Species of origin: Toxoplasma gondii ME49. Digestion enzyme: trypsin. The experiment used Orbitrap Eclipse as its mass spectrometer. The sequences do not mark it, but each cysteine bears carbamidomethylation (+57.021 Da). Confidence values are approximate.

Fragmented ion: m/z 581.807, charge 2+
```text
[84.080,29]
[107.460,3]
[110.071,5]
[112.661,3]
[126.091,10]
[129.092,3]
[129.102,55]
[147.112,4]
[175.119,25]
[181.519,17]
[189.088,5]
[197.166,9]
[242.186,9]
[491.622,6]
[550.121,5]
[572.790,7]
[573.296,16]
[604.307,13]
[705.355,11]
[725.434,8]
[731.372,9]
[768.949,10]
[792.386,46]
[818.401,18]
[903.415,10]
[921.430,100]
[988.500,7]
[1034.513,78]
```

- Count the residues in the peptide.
  The peptide is 10 residues long.

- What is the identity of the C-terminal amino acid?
  R (arginine).

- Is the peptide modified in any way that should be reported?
  No, there is none to report.

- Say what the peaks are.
  84.08,imm(K-NH3)
175.12,y1
189.09,int. ST
242.19,b2
573.30,parent-NH3^2
604.31,y5
705.36,y6
792.39,y7
903.42,y8-H2O
921.43,y8
988.50,b9
1034.51,y9

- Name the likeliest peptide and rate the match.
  {"KLESTNSLDR": "near certain"}

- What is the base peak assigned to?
  What appears at m/z 921.430 is y8, namely the last 8 residues (ESTNSLDR), charge 1+.

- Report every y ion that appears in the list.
  y1, y5, y6, y7, y8 and y9.

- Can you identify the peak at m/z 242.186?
  The annotation at m/z 242.186 is b2, which stands for the first 2 residues (KL), charge 1+.